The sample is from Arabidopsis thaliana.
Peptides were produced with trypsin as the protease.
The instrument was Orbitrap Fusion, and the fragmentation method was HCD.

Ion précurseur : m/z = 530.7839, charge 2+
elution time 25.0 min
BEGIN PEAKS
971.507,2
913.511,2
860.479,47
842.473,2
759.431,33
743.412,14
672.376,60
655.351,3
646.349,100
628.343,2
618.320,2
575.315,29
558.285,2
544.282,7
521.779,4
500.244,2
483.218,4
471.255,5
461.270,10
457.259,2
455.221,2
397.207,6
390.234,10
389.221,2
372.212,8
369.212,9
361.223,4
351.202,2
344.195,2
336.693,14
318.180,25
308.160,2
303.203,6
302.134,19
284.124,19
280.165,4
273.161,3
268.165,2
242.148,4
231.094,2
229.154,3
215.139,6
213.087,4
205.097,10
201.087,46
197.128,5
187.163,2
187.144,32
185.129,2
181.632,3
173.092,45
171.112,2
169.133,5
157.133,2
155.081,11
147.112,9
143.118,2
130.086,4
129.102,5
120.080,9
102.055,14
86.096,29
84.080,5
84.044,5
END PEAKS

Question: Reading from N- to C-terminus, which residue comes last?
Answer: Lysine, i.e. K.

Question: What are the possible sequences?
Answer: AETIANASGVK - 99%

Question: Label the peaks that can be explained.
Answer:
- 147.112: y1
- 303.203: y3
- 390.234: y4
- 461.270: y5
- 575.315: y6
- 646.349: y7
- 759.431: y8
- 860.479: y9
- 201.087: b2
- 302.134: b3
- 129.102: y1-H2O
- 130.086: y1-NH3
- 229.154: y2-NH3
- 558.285: y6-NH3
- 628.343: y7-H2O
- 842.473: y9-H2O
- 971.507: y10-H2O
- 284.124: b3-H2O
- 397.207: b4-H2O
- 173.092: a2
- 521.779: precursor-H2O²⁺
- 157.133: int. IA-CO
- 185.129: int. IA
- 187.144: int. TI-CO
- 197.128: int. TI-H2O
- 215.139: int. TI
- 84.044: imm. E-H2O
- 84.080: imm. K-NH3
- 86.096: imm. L/I
- 102.055: imm. E

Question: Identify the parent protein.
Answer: DEAD-box ATP-dependent RNA helicase 35 (RH35, Q9LU46), residues 538 to 548 (other genes whose proteins hold it: 4).

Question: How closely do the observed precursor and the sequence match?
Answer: -2.6 ppm, based on a calculated m/z of 530.7853.

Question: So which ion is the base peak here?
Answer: Peak m/z 646.349 -> y7: the last 7 residues (ANASGVK), charge 1+.

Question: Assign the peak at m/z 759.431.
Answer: m/z 759.431 is y8: the last 8 residues (IANASGVK), charge 1+.